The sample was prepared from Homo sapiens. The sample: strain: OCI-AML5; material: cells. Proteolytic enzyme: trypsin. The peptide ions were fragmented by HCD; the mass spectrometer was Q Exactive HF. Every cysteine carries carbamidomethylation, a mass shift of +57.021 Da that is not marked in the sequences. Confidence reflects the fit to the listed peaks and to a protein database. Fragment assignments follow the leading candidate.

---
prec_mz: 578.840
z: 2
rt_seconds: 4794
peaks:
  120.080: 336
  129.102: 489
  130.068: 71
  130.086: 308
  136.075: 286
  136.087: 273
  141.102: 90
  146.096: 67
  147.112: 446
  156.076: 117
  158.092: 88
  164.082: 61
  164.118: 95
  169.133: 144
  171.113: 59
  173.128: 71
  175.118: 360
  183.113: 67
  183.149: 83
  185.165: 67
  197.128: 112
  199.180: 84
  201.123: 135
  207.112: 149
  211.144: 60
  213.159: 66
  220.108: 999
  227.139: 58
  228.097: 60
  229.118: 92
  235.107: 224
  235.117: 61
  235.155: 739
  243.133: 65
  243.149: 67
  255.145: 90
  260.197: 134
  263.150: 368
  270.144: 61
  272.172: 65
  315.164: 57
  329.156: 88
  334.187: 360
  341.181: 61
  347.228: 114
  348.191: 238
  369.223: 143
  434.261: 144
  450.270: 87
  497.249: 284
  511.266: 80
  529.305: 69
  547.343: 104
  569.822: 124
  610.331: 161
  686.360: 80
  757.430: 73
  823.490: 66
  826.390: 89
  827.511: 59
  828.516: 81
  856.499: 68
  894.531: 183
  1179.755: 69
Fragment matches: 147.112 is y1 +K; 260.197 is y2 +L; 347.228 is y3 +S; 434.261 is y4 +S; 547.343 is y5 +I; 823.490 is y7 +YI; 894.531 is y8 +A; 263.150 is b2 +[Delta:H(2)C(2)]-VH; 334.187 is b3 +A; 497.249 is b4 +Y; 610.331 is b5 +I; 129.102 is y1-H2O; 130.086 is y1-NH3; 235.155 is a2; 348.191 is internal AYI; 136.075 is Imm-Y
Rank 1: [Delta:H(2)C(2)]-VHAYIISSLK (prob. 85%); else none of these (prob. 15%)
Share of listed intensity explained: 44%; Backbone bonds with an ion: 8 of 9; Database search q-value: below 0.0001